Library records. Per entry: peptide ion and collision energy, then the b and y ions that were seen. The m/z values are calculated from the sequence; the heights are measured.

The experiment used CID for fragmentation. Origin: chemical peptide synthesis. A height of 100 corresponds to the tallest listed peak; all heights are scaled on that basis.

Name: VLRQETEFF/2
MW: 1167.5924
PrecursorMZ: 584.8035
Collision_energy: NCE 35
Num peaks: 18
166.086 3 y1
213.160 2 b2
249.163 2 b4++
313.155 58 y2
313.685 8 b5++
369.261 7 b3
428.730 9 b7++
442.197 3 y3
497.319 3 b4
502.264 92 b8++
535.269 3 y8++
543.245 6 y4
626.362 14 b5
727.410 14 b6
800.346 3 y6
856.452 100 b7
956.447 8 y7
1003.521 30 b8

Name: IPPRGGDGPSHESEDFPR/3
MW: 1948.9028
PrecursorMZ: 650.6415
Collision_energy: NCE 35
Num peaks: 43
211.144 4 b2
232.653 2 b4++
261.163 1 b5++
267.637 1 y4++
272.172 10 y2
308.197 14 b3
332.158 2 y5++
347.188 2 b7++
375.674 27 y6++
419.240 67 y3
424.225 6 b9++
440.196 5 y7++
464.298 9 b4
467.741 8 b10++
508.725 18 y8++
521.319 6 b5
534.267 18 y4
536.270 24 b11++
552.241 14 y9++
578.341 5 b6
600.791 27 b12++
629.278 100 y11++
644.307 12 b13++
663.310 8 y5
686.792 2 y12++
693.368 100 b7
708.829 8 b14++
715.303 2 y13++
743.813 6 y14++
750.389 46 b8
766.342 74 b15++
821.864 4 y15++
839.876 18 b16++
847.442 21 b9
870.390 58 y16++
879.384 36 y7
888.403 4 b17++
918.917 15 y17++
934.474 8 b10
1016.443 6 y8
1071.533 4 b11
1103.475 6 y9
1257.549 4 y11

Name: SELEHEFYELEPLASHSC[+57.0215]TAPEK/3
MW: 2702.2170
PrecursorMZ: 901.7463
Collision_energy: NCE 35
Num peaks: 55
276.155 2 y2
298.637 1 b5++
330.166 2 b3
373.208 26 y3
444.245 4 y4
459.209 3 b4
465.211 7 y8++
508.727 7 y9++
518.225 2 b8++
544.245 9 y10++
545.293 6 y5
582.746 5 b9++
596.267 15 b5
600.788 4 y11++
639.288 7 b10++
649.314 100 y12++
703.809 3 b11++
705.324 27 y6
713.835 11 y13++
725.310 20 b6
752.336 11 b12++
770.377 22 y14++
792.356 38 y7
808.878 8 b13++
834.898 12 y15++
844.396 19 b14++
872.378 22 b7
887.912 5 b15++
916.430 14 y16++
929.415 24 y8
956.442 8 b16++
989.964 32 y17++
999.958 9 b17++
1016.447 42 y9
1035.442 16 b8
1054.486 25 y18++
1079.973 4 b18++
1087.484 30 y10
1123.015 41 y19++
1130.497 10 b19++
1164.484 34 b9
1166.015 44 b20++
1187.536 10 y20++
1200.568 9 y11
1214.542 6 b21++
1244.078 9 y21++
1277.568 21 b10
1279.063 22 b22++
1297.620 65 y12
1308.600 2 y22++
1406.611 59 b11
1426.663 4 y13
1616.748 2 b13
1687.785 4 b14
1774.817 1 b15

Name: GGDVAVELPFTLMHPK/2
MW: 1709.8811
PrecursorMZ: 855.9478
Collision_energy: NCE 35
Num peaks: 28
244.166 1 y2
329.146 3 b4
381.224 3 y3
400.183 6 b5
499.251 7 b6
512.265 5 y4
542.305 1 y9++
606.826 1 y10++
625.349 5 y5
628.294 11 b7
656.360 5 y11++
691.879 7 y12++
726.397 5 y6
741.378 31 b8
798.926 7 y14++
827.437 34 y15++
838.430 5 b9
873.465 3 y7
970.518 100 y8
985.499 2 b10
1083.602 32 y9
1086.547 2 b11
1199.631 2 b12
1212.645 45 y10
1311.713 18 y11
1330.671 4 b13
1382.750 8 y12
1467.730 15 b14

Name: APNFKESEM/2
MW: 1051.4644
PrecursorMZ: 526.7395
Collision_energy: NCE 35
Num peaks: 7
452.214 22 b8++
491.221 100 y8++
495.176 22 y4
623.271 22 y5
770.339 11 y6
884.382 44 y7
903.421 33 b8

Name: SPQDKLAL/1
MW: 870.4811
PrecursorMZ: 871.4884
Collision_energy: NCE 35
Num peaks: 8
428.178 13 b4
444.318 6 y4
556.273 34 b5
559.345 7 y5
669.357 83 b6
687.404 6 y6
740.394 100 b7
784.456 1 y7

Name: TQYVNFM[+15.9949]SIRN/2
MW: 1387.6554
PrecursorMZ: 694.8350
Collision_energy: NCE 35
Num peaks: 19
230.114 29 b2
289.162 29 y2
393.177 36 b3
402.246 7 y3
489.278 33 y4
492.245 19 b4
580.282 17 y9++
606.288 10 b5
628.808 65 b10++
636.313 30 y5
644.311 4 y10++
753.357 8 b6
783.382 27 y6
897.425 86 y7
900.392 13 b7
987.424 4 b8
996.493 50 y8
1100.508 19 b9
1159.556 100 y9

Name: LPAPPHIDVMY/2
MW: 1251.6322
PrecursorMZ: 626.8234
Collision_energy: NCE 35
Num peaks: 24
182.081 7 y1
211.144 8 b2
282.181 16 b3
313.122 32 y2
412.190 3 y3
421.232 7 b8++
470.766 53 b9++
476.287 1 b5
486.236 4 y8++
521.755 7 y9++
527.217 7 y4
536.286 100 b10++
570.281 64 y10++
613.346 9 b6
640.301 1 y5
726.430 14 b7
777.360 1 y6
841.457 9 b8
874.413 4 y7
940.525 59 b9
971.466 41 y8
1042.503 20 y9
1071.566 52 b10
1139.555 2 y10

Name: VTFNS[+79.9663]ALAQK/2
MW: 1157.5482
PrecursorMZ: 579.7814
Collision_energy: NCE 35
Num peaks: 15
201.123 3 b2
275.171 3 y2
346.208 11 y3
406.189 1 y7++
459.293 4 y4
462.235 5 b4
479.723 20 y8++
530.330 100 y5
697.328 3 y6
811.371 6 y7
813.354 2 b7
884.391 2 b8
958.439 11 y8
1012.450 3 b9
1059.487 1 y9

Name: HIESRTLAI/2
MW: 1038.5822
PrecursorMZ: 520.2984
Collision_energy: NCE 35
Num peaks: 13
203.139 2 y2
251.150 31 b2
362.690 9 b6++
380.193 2 b3
419.233 22 b7++
454.751 49 b8++
573.372 1 y5
623.326 1 b5
660.404 15 y6
789.446 100 y7
837.458 3 b7
902.531 26 y8
908.495 3 b8